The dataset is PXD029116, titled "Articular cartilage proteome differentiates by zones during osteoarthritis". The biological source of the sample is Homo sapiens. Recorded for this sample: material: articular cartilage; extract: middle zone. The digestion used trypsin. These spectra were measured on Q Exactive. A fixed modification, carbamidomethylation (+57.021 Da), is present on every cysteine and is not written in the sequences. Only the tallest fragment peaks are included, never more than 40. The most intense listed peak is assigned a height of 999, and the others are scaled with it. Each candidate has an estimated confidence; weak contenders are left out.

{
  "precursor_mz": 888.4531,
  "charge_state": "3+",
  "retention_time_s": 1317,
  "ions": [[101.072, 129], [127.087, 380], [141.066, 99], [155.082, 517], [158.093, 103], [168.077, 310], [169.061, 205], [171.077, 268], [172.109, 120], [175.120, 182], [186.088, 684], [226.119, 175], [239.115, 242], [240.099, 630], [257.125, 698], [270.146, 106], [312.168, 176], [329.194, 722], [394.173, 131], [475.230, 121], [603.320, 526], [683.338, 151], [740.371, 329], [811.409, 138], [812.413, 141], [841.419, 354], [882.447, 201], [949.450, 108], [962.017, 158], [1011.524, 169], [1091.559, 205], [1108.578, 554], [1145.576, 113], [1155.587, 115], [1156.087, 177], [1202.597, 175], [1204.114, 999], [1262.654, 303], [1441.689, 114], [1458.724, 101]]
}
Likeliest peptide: QGAPGASGDRGPPGPVGPPGLTGPAGEPGR (high)
Mods: none
Formula: C113H179N37O38
Explained intensity: 86%
Protein: Collagen alpha-1(II) chain (COL2A1, P02458)
Protein positions: 1007-1036
Organism: Homo sapiens
Explained peaks:
175.120  y1
329.194  y3
740.371  y8
841.419  y9
1011.524  y11
1108.578  y12
603.320  y13^2
1262.654  y14
962.017  y21^2
1091.559  y24^2
1155.587  y26^2
1204.114  y27^2
186.088  b2
257.125  b3
1458.724  b17
312.168  y3-NH3
168.077  b2-H2O
169.061  b2-NH3
239.115  b3-H2O
240.099  b3-NH3
394.173  b5-NH3
1441.689  b17-NH3
101.072  a1
158.093  a2
882.447  parent-H2O^3
127.087  internal-PG-CO
155.082  internal-PG
226.119  internal-GAP
1156.087  y26^2+i